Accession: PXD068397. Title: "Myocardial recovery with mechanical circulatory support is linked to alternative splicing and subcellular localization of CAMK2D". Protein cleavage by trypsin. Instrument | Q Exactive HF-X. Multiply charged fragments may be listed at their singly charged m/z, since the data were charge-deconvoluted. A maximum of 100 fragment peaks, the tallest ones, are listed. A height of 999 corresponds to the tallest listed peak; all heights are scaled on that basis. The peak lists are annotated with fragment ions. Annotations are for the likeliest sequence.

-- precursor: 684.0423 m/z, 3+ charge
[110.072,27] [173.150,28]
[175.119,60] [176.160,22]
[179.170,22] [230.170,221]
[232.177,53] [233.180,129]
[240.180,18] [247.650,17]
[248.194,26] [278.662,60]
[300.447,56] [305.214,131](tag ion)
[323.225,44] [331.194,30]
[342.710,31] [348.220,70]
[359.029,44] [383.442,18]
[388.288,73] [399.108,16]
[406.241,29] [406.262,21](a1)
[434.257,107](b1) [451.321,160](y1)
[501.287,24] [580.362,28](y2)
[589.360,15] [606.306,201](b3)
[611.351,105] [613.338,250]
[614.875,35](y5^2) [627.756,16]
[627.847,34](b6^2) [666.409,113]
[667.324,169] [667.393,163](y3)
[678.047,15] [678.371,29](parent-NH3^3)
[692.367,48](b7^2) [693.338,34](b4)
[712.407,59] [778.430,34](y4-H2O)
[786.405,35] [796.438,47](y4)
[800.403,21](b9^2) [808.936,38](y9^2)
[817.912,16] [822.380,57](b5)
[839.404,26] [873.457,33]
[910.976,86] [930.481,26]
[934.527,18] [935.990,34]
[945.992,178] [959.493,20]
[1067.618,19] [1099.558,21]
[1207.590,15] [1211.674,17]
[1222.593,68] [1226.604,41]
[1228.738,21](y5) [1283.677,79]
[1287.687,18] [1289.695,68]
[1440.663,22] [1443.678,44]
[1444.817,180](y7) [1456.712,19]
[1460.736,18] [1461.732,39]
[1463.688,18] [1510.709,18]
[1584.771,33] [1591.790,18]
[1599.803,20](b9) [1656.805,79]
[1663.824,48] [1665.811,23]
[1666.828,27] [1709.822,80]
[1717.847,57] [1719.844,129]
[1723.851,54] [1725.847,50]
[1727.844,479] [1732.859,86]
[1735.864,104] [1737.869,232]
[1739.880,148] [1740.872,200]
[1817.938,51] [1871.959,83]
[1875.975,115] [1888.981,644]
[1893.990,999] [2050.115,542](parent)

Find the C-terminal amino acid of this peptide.
That is lysine (K).

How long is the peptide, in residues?
The peptide is 10 residues long.

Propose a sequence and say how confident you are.
[TMTpro]-EGDSEK[TMTpro]ESEK[TMTpro]
Conf.: 0.99
Also possible: none in contention

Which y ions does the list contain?
y1, y2, y3, y4, y5, y7 and y9.

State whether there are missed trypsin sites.
Missed after K6; count 1.